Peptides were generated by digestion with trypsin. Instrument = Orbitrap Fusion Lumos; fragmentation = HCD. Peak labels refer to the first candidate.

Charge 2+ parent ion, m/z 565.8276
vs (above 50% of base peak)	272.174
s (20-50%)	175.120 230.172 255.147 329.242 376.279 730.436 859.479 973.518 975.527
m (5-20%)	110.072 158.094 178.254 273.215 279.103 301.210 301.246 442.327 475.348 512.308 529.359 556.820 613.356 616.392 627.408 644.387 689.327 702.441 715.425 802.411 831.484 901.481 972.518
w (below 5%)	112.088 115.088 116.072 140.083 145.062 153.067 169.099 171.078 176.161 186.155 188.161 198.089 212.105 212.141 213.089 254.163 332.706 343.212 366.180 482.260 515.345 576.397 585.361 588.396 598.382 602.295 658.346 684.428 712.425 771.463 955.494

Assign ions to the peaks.
* 112.09 = R-NH3 immonium
* 158.09 = y1-NH3
* 175.12 = y1
* 230.17 = cleaved tag
* 254.16 = y2-H2O
* 255.15 = y2-NH3
* 272.17 = y2
* 301.25 = a1
* 329.24 = b1
* 442.33 = b2
* 529.36 = b3
* 556.82 = parent-H2O 2+
* 588.40 = a4
* 598.38 = b4-H2O
* 602.30 = y5
* 616.39 = b4
* 689.33 = y6
* 702.44 = a5
* 712.43 = b5-H2O
* 730.44 = b5
* 802.41 = y7
* 831.48 = a6
* 859.48 = b6

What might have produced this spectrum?
(tmt)-VLSSNEPR
Estimated confidence: almost certain, 99%